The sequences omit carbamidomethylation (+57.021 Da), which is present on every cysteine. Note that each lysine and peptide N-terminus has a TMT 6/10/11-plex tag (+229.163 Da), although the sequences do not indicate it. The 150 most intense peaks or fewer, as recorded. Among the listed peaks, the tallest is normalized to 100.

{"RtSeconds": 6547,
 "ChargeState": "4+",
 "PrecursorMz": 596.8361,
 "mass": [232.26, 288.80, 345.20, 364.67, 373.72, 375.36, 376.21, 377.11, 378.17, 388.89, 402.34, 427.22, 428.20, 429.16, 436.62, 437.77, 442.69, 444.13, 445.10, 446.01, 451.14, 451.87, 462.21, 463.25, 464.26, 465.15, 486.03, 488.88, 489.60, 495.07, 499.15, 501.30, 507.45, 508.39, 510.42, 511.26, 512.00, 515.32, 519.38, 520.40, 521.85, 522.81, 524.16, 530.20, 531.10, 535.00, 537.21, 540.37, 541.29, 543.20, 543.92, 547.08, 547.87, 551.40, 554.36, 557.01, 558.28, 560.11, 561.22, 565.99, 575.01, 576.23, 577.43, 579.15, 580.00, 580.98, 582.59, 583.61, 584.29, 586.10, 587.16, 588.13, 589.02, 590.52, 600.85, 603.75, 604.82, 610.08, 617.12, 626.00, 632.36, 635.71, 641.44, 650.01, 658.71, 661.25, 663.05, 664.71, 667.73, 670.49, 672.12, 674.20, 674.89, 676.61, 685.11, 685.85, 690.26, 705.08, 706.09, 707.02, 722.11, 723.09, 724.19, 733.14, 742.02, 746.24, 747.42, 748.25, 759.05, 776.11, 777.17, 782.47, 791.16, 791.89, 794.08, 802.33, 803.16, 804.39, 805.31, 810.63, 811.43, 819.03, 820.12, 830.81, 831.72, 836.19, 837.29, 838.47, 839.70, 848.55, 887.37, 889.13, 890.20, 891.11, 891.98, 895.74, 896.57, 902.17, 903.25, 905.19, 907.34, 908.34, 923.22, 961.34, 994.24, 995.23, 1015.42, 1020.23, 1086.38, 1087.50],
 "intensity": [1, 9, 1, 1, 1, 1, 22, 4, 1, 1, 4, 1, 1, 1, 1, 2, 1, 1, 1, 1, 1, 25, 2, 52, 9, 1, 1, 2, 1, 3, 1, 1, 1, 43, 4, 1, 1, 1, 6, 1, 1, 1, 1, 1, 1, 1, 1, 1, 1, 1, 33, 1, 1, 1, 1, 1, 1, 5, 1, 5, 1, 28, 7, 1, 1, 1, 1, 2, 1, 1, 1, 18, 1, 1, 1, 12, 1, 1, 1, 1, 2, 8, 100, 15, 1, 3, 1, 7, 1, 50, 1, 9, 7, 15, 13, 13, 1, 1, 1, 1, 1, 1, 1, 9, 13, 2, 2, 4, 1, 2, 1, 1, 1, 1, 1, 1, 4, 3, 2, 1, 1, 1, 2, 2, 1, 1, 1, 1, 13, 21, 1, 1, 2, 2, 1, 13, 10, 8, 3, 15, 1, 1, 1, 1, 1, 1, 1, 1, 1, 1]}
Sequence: AGATSEGVLANFFNSLLSK
Estimated confidence: 99%
Modifications: only the fixed ones | Elemental formula: C102[13C]8H176N24[15N]2O32 | Precursor error: -0.0 ppm | Bonds covered: 8 of 18 | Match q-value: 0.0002 | Protein: Cytoplasmic dynein 1 light intermediate chain 1 (Dync1li1, Q8R1Q8) | Protein's organism: Mus musculus | Measured neutral mass: 2383.315 Da
Ion assignments:
463.25  y2+
508.39  b9++
543.92  b10++
576.23  y3+
451.87  b8++
376.21  y1+
848.55  b15++
905.19  b16++
650.01  y9++
685.11  y10++
742.02  y11++
674.20  b12++
464.26  y2+ isotope
288.80  y3++
577.43  y3+ isotope
519.38  y7++
377.11  y1+ isotope

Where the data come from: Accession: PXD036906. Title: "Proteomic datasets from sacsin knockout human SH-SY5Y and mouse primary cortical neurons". Sampled organism(s): Mus musculus. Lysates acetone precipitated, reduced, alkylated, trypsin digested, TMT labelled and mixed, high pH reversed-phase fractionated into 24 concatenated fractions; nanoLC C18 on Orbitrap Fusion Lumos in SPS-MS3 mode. Protein cleavage by trypsin. Fragmented by CID. Fragment m/z values are accurate only to about 0.5.